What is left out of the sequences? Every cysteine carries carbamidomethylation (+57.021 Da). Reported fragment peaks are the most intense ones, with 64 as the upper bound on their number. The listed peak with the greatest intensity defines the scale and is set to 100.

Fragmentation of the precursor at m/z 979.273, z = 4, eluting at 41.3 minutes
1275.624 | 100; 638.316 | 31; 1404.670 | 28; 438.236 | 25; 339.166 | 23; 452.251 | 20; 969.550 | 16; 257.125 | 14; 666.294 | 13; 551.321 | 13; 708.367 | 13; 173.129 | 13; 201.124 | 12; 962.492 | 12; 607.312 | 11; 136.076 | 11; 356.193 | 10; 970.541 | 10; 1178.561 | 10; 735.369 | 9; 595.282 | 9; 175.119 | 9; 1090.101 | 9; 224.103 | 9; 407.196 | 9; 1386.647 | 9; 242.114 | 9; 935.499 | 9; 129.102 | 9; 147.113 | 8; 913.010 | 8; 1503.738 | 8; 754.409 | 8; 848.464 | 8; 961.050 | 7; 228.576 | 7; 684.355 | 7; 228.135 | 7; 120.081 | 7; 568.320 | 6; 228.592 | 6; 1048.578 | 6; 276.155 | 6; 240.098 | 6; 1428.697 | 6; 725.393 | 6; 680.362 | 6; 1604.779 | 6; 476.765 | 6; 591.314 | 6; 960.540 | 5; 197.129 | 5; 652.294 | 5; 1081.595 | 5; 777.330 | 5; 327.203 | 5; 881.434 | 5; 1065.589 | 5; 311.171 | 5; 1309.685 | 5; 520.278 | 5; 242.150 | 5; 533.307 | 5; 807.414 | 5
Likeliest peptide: QQVQQLQVLLLQAHGGTLPGSITVEPSENLQSLMEK [highly likely]
Molecular formula: C170H285N47O56S
Monoisotopic mass: 3913.0619 Da
Explained intensity: 66%
Bond coverage: 16 of 35
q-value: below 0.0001
Protein match: Chromosome-associated kinesin KIF4A (KIF4A, O95239)
Precursor neutral mass: 3913.063 Da
Order not shown by the fragments: Q4-L6, Q7-I22, S27-E28
Peak identities: 129.102 is y1-H2O, 147.113 is y1, 173.129 is int(SI-CO), 201.124 is int(SI), 224.103 is int(PGS-H2O), 228.135 is int(QV), 240.098 is b2-NH3, 242.114 is int(PGS), 242.150 is int(QL), 257.125 is b2, 276.155 is y2, 339.166 is b3-NH3, 356.193 is b3, 407.196 is y3, 520.278 is y4, 595.282 is b5-NH3, 607.312 is y5, 638.316 is y11 2+, 708.367 is b6-NH3, 725.393 is b6, 735.369 is y6, 848.464 is y7, 913.010 is b17-H2O 2+, 935.499 is b8-NH3, 962.492 is y8, 969.550 is b18-H2O 2+, 1048.578 is b9-NH3, 1090.101 is b21-H2O 2+, 1178.561 is y10, 1275.624 is y11, 1386.647 is y12-H2O, 1404.670 is y12, 1503.738 is y13, 1604.779 is y14

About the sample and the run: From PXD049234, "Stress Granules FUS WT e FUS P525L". Source organism: Homo sapiens. Proteins were digested with trypsin. Instrument = Orbitrap Exploris 480; fragmentation = HCD.